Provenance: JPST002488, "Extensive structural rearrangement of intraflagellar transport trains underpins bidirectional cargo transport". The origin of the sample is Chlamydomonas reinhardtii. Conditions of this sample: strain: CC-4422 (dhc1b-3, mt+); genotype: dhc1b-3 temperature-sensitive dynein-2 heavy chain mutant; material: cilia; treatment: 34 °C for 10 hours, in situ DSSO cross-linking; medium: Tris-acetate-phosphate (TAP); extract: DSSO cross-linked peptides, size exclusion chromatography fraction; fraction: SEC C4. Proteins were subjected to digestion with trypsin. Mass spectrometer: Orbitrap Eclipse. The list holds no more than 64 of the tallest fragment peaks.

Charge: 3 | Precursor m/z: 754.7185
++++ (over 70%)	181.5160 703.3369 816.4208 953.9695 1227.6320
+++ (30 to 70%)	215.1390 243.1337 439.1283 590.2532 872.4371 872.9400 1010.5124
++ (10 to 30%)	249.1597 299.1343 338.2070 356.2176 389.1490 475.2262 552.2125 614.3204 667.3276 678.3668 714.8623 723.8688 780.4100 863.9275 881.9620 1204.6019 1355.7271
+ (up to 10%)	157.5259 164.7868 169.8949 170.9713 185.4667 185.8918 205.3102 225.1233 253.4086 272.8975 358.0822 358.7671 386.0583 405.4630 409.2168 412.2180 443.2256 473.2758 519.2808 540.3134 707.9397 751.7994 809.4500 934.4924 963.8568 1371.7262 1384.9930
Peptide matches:
1) EIIYC(cam)DLKPSNILLDENGR - 0.99
Modifications: carbamidomethylation on C5
Formula: C98H160N26O33S
Theoretical neutral mass: 2261.1362 Da
Precursor mass error: -1.1 ppm
Share of listed intensity explained: 76%
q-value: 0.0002
Source protein: Protein kinase domain-containing protein (CHLRE_14g612000v5, A0A2K3CXA7)
Position in protein: 116-134
Protein's organism: Chlamydomonas reinhardtii
Order not shown by the fragments: E1-I2, C5-L7, P9-N11, E16-R19
Assigned peaks:
ion	m/z
a2	215.1390
b2-H2O	225.1233
b2	243.1337
internal PSN	299.1343
b3-H2O	338.2070
b3	356.2176
internal C(cam)DL	389.1490
internal PSNI	412.2180
internal YC(cam)D	439.1283
y4	475.2262
b4	519.2808
internal IYC(cam)D	552.2125
y5	590.2532
y11^2	614.3204
b11^2	667.3276
y12^2	678.3668
y6	703.3369
b12-H2O^2	714.8623
b12^2	723.8688
b13^2	780.4100
y7	816.4208
y15-NH3^2	863.9275
y15^2	872.4371
y15^2 M+1	872.9400
y16^2	953.9695
y17^2	1010.5124
y11	1227.6320
y12	1355.7271